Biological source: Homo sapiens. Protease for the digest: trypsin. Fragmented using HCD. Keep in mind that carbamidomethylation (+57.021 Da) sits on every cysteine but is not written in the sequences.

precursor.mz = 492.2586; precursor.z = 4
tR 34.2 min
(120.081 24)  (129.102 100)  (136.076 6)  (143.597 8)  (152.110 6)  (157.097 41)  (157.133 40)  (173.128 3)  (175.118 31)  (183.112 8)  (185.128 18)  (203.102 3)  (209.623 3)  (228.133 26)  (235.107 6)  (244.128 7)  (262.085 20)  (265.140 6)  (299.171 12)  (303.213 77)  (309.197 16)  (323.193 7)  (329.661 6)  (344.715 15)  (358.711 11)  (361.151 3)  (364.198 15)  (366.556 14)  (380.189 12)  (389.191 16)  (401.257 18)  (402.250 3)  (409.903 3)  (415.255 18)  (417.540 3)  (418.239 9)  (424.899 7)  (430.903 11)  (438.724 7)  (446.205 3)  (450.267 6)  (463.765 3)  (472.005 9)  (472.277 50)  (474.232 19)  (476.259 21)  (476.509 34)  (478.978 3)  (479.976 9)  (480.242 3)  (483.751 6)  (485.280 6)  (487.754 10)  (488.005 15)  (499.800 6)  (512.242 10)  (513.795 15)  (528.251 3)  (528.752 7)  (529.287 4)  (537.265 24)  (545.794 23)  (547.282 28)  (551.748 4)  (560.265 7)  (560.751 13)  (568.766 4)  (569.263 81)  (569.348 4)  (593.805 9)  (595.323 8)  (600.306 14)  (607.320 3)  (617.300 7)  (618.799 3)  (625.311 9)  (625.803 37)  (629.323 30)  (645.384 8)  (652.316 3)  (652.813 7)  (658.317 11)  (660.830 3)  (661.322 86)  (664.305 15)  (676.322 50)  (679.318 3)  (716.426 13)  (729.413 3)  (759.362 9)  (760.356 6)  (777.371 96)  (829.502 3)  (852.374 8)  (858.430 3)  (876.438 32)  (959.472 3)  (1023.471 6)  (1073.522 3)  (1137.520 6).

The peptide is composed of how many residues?
A total of 17 residues.

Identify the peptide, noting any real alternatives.
FGRKGVAINM[Oxidation]VTEEDKR
Estimated confidence: 99%

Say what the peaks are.
Imm-F = 120.081, GV-CO internal = 129.102, y2-NH3++ = 143.597, y2++ = 152.110, GV internal = 157.097, AI-CO internal = 157.133, y1 = 175.118, AI internal = 185.128, y3++ = 209.623, IN internal = 228.133, DK internal = 244.128, NM[Oxidation] internal = 262.085, y4-H2O++ = 265.140, AIN internal = 299.171, y2 = 303.213, b6++ = 323.193, y5-H2O++ = 329.661, b7++ = 358.711, NM[Oxidation]V internal = 361.151, b10+++ = 364.198, y6-H2O++ = 380.189, y6++ = 389.191, b8++ = 415.255, y10+++ = 417.540, y3 = 418.239, b12+++ = 430.903, y7++ = 438.724, AINM[Oxidation] internal = 446.205, b9-NH3++ = 463.765, b9++ = 472.277, precursor-CH4SO++++ = 476.259, precursor-CH4SO++++ iso1 = 476.509, y8-CH4SO++ = 480.242, precursor-H2O++++ = 487.754, precursor-NH3++++ = 488.005, y8++ = 512.242, b5-NH3 = 529.287, y9-CH4SO++ = 537.265, b10++ = 545.794, y4 = 547.282, y9-NH3++ = 560.751, y9++ = 569.263, y10-CH4SO++ = 593.805, b11++ = 595.323, y10++ = 625.803, y11-CH4SO++ = 629.323, b6 = 645.384, y11-H2O++ = 652.316, y11-NH3++ = 652.813, y5-H2O = 658.317, y11++ = 661.322, y5 = 676.322, b7 = 716.426, y6-H2O = 759.362, y6 = 777.371, b8 = 829.502, y7-H2O = 858.430, y7 = 876.438, y8-CH4SO = 959.472, y8 = 1023.471, y9-CH4SO = 1073.522, y9 = 1137.520

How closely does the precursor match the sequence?
Calc. m/z 492.2598, error -2.5 ppm.

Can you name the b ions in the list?
b6, b7, b8, b9, b10, b11 and b12.

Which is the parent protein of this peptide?
Eukaryotic initiation factor 4A-I (EIF4A1, P60842), residues 366 to 382.